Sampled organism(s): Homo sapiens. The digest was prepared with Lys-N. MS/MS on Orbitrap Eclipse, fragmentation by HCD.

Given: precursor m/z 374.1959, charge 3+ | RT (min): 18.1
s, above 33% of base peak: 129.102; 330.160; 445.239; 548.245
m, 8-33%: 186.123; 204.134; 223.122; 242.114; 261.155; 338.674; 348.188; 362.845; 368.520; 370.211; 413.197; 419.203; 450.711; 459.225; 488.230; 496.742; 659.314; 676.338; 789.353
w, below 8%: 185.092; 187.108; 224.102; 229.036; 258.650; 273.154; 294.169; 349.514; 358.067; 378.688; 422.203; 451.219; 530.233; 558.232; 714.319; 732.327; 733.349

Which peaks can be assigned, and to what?
204.134,y2 +KG
261.155,y3 +G
348.188,y4 +S
445.239,y5 +P
223.122,y5++
496.742,y9++
676.338,b5
338.674,b5++
459.225,b8++ +PSG
186.123,y2-H2O
187.108,y2-NH3
488.230,y9-NH3++
659.314,b5-NH3
330.160,b5-NH3++
378.688,b6-NH3++
422.203,b7-NH3++
450.711,b8-NH3++
368.520,p-NH3+++
185.092,int(PS)
224.102,int(PSG-H2O)
242.114,int(PSG)
273.154,int(SGK)
419.203,int(RFD)
548.245,int(ERFD)

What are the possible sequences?
KERFDPSGKG
Confidence in the match: near certain, 99%
Close rivals: none

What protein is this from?
Tubulin polymerization-promoting protein (TPPP, O94811), residues 177 to 186.